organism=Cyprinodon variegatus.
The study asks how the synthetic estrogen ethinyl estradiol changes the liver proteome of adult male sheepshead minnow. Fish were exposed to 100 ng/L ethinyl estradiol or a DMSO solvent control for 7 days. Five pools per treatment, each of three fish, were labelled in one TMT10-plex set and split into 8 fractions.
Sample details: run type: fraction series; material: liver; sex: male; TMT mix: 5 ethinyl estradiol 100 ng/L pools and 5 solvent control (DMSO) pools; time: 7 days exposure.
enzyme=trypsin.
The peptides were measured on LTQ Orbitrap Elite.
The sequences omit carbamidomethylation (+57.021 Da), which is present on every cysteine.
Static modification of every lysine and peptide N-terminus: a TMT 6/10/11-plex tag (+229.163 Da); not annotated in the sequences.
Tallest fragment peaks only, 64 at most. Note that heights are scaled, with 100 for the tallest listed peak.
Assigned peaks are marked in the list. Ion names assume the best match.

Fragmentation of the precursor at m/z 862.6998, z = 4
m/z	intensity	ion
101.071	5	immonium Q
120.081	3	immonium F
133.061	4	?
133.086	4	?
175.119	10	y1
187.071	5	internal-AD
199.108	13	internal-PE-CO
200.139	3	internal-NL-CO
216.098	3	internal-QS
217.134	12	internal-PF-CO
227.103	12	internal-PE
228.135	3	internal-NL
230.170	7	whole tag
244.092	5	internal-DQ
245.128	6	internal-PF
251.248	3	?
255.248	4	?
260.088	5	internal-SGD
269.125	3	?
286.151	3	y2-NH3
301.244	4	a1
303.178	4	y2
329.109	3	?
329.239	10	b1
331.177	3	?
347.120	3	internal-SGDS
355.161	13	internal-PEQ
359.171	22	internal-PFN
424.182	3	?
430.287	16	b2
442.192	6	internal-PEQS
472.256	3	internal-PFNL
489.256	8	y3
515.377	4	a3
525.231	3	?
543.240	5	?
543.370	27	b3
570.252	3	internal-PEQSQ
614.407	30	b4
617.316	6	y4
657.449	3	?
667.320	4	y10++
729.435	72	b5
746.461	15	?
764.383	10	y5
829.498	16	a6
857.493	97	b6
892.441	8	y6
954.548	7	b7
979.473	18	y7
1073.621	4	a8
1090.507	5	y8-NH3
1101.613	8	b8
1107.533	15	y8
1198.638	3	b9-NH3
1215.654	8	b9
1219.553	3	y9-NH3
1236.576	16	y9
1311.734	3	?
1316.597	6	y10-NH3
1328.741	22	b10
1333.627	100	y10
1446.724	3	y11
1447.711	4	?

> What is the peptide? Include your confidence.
{"VTIADQPFNLTSGDSLLIPEQSQFQWQR": "near certain, 99%"}

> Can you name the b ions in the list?
b1, b2, b3, b4, b5, b6, b7, b8, b9 and b10.

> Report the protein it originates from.
3-hydroxyanthranilate 3,4-dioxygenase (HAAO, A0A3Q2D658), residues 242 to 269.

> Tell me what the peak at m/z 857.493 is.
m/z 857.493 is due to b6, that is, the first 6 residues (VTIADQ), charge 1+.

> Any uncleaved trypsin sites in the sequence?
Missed cleavages: none.